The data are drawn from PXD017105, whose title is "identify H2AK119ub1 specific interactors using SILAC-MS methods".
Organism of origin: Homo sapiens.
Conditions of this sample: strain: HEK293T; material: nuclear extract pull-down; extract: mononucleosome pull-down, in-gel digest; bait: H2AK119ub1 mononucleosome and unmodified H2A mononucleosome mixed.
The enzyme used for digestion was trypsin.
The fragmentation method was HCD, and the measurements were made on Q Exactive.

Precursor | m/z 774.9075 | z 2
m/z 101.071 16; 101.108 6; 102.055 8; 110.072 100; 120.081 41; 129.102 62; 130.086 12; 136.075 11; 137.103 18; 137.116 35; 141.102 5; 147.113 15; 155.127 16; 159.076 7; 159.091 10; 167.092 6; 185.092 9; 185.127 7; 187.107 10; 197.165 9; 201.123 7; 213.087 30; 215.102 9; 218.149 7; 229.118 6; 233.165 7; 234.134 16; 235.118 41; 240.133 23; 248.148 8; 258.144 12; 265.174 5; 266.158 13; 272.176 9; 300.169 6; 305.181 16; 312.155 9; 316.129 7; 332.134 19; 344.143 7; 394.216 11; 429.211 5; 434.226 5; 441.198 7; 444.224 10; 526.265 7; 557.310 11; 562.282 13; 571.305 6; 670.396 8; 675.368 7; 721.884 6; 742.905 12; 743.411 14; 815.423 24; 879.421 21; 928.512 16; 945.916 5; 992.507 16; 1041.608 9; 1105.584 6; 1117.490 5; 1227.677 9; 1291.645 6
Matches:
#1 KEWLLGM[+15.9949]LGAESAK | very strong, 99%
Modified residues: oxidation on M7; Mass error: -0.9 ppm; Share of listed intensity explained: 40%; From protein: DNA topoisomerase 2-alpha (TOP2A, P11388); Residues: 1034-1047; Protein's organism: Homo sapiens; Order not fixed by the main ion series: K1-E2, G6-M7, G9-A10
Peak annotations:
a(1)	101.108
imm. E	102.055
y(1)-H2O	129.102
y(1)-NH3	130.086
y(1)	147.113
imm. W	159.091
y(2)-NH3	201.123
y(2)	218.149
b(2)-H2O	240.133
b(2)	258.144
y(3)	305.181
b(7)-NH3++	429.211
y(4)	434.226
b(3)	444.224
b(4)	557.310
y(6)	562.282
b(5)	670.396
y(7)	675.368
parent-CH4SO++	742.905
parent-CH4SO++ isotope	743.411
y(9)-CH4SO	815.423
y(9)	879.421
y(10)-CH4SO	928.512
y(10)	992.507
y(11)	1105.584
y(12)-CH4SO	1227.677